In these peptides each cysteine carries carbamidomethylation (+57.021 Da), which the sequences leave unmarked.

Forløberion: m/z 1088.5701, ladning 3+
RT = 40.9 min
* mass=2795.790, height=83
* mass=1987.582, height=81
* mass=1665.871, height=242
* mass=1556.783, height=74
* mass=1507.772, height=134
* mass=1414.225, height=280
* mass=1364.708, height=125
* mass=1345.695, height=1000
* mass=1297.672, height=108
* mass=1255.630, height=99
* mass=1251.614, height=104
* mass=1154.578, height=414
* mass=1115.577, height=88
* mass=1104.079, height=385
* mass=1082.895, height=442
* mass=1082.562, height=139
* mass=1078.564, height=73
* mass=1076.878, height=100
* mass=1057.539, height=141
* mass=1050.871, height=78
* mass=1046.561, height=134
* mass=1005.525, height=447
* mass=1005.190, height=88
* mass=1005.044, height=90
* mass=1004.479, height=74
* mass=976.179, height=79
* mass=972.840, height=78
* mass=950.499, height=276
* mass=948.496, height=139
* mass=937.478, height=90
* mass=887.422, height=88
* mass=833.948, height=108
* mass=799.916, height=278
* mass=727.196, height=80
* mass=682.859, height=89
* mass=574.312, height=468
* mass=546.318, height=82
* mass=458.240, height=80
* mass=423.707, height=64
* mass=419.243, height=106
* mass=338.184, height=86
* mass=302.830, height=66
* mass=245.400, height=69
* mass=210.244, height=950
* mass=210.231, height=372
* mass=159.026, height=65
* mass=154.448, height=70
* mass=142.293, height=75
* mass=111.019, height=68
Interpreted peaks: b3+ 338.184 | b4-H2O+ 419.243 | a5+ 546.318 | b5+ 574.312 | b13++ 682.859 | b15++ 799.916 | y7+ 887.422 | b18++ 948.496 | y17++ 950.499 | y27+++ 976.179 | b19++ 1005.044 | y28+++ 1005.190 | b20-H2O++ 1046.561 | y29+++ 1050.871 | b10+ 1057.539 | parent-H2O+++ 1082.562 | parent-NH3+++ 1082.895 | b21++ 1104.079 | y10+ 1154.578 | b12+ 1251.614 | y11+ 1255.630 | y25++ 1345.695 | b13+ 1364.708 | y26++ 1414.225 | y15+ 1665.871
Peptide: LHSVHPASLDGHLPHPSLITPGLPSMHYPR 90%
Elemental formula: C148H227N43O39S | Calculated monoisotopic mass: 3262.6822 Da | Mass error: +1.9 ppm | Matched intensity: 61% | Protein match: Autism susceptibility gene 2 protein (AUTS2, Q8WXX7) | Position in protein: 1167-1196

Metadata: Sample organism: Homo sapiens. Recorded for this sample: strain: U2OS; material: cells; method: Q Exactive HF; fraction: F6. The digest was prepared with trypsin. Peptide fragmentation: HCD.